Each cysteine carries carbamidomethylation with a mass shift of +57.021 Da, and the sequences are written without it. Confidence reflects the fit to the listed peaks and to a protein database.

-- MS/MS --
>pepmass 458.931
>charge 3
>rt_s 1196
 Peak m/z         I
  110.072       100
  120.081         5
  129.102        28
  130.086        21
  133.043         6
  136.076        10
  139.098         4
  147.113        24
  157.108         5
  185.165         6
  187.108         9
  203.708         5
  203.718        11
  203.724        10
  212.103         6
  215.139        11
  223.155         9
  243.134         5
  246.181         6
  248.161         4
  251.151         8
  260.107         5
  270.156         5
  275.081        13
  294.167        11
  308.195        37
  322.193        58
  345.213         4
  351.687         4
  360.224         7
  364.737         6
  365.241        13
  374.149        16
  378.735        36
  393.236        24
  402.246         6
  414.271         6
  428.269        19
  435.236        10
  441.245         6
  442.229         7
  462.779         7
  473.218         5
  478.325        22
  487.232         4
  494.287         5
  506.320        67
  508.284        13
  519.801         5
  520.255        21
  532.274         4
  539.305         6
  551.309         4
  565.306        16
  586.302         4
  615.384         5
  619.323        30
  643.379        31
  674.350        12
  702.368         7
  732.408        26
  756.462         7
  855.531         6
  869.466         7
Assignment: RHVLHLVCNVK
Confidence: 99%
Mods: only the fixed ones
Molecular formula: C60H103N21O14S
Theoretical neutral mass: 1373.7714 Da
Bonds covered: 9 of 10
From protein: Homocysteine-responsive endoplasmic reticulum-resident ubiquitin-like domain member 1 protein (HERPUD1, Q15011)
Species: Homo sapiens
Residues whose order the peaks leave open: R1-H2
Peak annotations: y_1 147.11, y_2 246.18, y_3 360.22, y_4 520.26, y_5 619.32, y_6 732.41, y_7 869.47, y_7²⁺ 435.24, b_2 294.17, b_3 393.24, b_4 506.32, b_5 643.38, b_5²⁺ 322.19, b_6 756.46, b_6²⁺ 378.74, b_7 855.53, b_7²⁺ 428.27, b_8²⁺ 508.28, b_9²⁺ 565.31, y_1-H2O 129.10, y_1-NH3 130.09, a_3 365.24, a_4 478.33, a_5 615.38, int LH-CO 223.16, int LH 251.15, int VC 260.11, int CN 275.08, int VCN 374.15, int VCNV 473.22, int LVCN 487.23, immonium H 110.07, immonium C(cam) 133.04

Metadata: This sample is of Homo sapiens origin. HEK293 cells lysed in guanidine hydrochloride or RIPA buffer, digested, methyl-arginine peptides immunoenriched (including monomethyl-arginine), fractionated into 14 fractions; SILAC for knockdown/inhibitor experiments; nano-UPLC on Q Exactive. Sample conditions: strain: HEK293; material: cells; method: SILAC labelling; fraction: 14. Proteolytic enzyme: trypsin. For these spectra the fragmentation method was HCD.